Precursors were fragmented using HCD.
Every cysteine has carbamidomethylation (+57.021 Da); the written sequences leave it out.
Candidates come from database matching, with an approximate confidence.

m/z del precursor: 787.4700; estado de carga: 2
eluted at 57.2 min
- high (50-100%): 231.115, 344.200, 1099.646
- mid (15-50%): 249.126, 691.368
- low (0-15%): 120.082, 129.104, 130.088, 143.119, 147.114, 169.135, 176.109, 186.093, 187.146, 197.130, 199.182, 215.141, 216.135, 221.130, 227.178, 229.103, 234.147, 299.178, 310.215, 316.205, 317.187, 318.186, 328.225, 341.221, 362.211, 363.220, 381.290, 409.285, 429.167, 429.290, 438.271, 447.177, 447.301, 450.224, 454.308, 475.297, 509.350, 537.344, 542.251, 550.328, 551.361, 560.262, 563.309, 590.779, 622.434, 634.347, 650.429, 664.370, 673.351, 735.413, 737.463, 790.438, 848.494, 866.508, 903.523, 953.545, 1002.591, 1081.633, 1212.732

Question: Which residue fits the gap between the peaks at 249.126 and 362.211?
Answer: With a residue mass of 113.084, leucine or isoleucine (L/I) matches the gap of 113.085.

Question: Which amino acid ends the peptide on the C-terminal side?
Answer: That is lysine (K).

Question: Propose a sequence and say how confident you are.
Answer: FTIIPVLVGALSESK (0.99)

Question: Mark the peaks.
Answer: y(1) 147.11, y(2) 234.15, y(4) 450.22, y(5) 563.31, y(6) 634.35, y(7) 691.37, y(8) 790.44, y(9) 903.52, y(10) 1002.59, y(11) 1099.65, y(11)^2 550.33, y(12) 1212.73, b(2) 249.13, b(3) 362.21, b(4) 475.30, y(1)-H2O 129.10, y(1)-NH3 130.09, y(2)-H2O 216.14, y(7)-H2O 673.35, y(11)-H2O 1081.63, b(2)-H2O 231.12, b(3)-H2O 344.20, a(2) 221.13, a(4) 447.30, PV-CO internal 169.14, TI-CO internal 187.15, PV internal 197.13, II-CO internal 199.18, TI internal 215.14, II internal 227.18, IPV internal 310.22, TII internal 328.23, LVGA internal 341.22, PVLV internal 409.29, PVLVGA internal 537.34, F immonium 120.08

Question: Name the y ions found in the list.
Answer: y1, y2, y4, y5, y6, y7, y8, y9, y10, y11 and y12.

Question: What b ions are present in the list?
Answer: b2, b3 and b4.